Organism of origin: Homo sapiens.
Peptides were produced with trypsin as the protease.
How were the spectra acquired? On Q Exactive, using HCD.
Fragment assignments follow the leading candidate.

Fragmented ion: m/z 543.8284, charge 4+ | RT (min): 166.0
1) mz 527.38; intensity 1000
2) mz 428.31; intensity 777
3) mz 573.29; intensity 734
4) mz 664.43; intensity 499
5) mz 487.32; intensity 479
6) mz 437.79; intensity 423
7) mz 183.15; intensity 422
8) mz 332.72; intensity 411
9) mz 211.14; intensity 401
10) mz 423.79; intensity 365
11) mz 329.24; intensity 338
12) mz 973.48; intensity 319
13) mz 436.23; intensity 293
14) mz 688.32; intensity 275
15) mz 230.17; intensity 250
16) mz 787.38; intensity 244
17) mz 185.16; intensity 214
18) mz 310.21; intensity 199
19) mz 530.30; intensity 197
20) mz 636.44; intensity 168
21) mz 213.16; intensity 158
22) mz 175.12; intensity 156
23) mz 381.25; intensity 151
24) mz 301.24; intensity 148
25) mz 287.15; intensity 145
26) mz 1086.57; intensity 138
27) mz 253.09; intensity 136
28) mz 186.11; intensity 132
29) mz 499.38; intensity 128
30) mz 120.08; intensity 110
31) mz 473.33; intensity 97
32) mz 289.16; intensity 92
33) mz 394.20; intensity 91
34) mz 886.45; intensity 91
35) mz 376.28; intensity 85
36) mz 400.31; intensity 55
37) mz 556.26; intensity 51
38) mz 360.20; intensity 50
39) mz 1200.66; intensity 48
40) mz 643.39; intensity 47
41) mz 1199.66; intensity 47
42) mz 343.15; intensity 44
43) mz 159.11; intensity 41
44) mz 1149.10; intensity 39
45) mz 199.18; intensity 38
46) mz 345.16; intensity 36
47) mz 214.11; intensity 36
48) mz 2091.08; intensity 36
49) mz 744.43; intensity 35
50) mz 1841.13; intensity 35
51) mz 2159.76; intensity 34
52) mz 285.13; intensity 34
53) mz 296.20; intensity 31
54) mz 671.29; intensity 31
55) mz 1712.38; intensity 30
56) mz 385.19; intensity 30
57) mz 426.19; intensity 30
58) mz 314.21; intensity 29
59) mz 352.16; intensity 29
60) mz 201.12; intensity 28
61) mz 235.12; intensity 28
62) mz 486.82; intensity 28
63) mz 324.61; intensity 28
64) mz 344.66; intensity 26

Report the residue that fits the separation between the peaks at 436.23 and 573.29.
The spacing comes out at 137.06. That corresponds to histidine (H), residue mass 137.06.

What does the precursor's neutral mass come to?
Applying (m/z − 1.00728) × 4 yields 2171.284 Da.

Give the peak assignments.
y1 at 175.12; y2 at 289.16; y3 at 436.23; y4 at 573.29; y4 2+ at 287.15; y5 at 688.32; y5 2+ at 344.66; y6 at 787.38; y6 2+ at 394.20; y7 at 886.45; y8 at 973.48; y9 at 1086.57; y10 at 1199.66; b1 at 329.24; b2 at 428.31; b3 at 527.38; b4 at 664.43; b4 2+ at 332.72; b5 2+ at 381.25; b6 2+ at 437.79; b7 2+ at 487.32; y4-NH3 at 556.26; y5-NH3 at 671.29; y6-H2O 2+ at 385.19; a1 at 301.24; a2 at 400.31; a3 at 499.38; a4 at 636.44; internal PL-CO at 183.15; internal LV-CO at 185.16; internal LS at 201.12; internal PL at 211.14; internal LV at 213.16; internal HP at 235.12; internal DH at 253.09; internal HF at 285.13; internal LLS-H2O at 296.20; internal PLV at 310.21; internal LLS at 314.21; internal VDH at 352.16; immonium F at 120.08; cleaved tag at 230.17; y10 13C at 1200.66

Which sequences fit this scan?
  (+229.16)-VVVHPLVLLSVVDHFNR | 0.99

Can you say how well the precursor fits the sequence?
Using the theoretical m/z of 543.8268, one obtains an error of +2.9 ppm.

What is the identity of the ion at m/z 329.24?
For m/z 329.24, the assignment is b1: the first residue (V), charge 1+.